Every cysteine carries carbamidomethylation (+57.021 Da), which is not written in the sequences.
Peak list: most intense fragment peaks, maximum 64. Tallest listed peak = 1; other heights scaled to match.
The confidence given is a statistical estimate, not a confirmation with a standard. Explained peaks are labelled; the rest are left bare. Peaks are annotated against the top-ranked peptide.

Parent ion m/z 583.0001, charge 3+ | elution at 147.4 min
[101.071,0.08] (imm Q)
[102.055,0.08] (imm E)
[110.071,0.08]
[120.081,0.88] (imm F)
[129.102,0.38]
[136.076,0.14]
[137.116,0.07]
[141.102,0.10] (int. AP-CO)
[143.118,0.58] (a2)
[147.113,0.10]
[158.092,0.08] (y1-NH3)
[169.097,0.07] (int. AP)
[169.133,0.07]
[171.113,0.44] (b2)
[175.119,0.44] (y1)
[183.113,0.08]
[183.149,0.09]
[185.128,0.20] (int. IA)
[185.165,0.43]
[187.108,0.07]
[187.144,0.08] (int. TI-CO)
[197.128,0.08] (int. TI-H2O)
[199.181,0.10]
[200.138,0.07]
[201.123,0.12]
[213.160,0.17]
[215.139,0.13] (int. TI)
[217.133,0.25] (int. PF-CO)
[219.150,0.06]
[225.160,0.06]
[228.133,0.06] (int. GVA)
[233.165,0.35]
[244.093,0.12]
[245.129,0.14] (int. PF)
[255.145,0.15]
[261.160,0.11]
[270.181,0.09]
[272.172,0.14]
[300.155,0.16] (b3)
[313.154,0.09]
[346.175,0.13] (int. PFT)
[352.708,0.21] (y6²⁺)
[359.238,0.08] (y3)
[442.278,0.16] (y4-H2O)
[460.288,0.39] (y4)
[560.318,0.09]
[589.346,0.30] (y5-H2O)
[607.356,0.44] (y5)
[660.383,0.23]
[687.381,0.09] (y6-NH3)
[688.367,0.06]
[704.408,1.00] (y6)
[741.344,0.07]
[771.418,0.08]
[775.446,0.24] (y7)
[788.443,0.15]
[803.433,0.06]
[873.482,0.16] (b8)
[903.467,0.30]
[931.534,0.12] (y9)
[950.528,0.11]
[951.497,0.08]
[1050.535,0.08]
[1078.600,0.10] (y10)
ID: AVELKQFGVAPFTIAR - 99%
Mods: none | Chemical formula: C82H131N21O21 | Organism: Homo sapiens | Observed mass: 1745.978 Da

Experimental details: The sample derives from Homo sapiens. Sample conditions: material: breast tumour tissue (FFPE) spiked with super-SILAC mix. The technique used to fragment the peptides was HCD.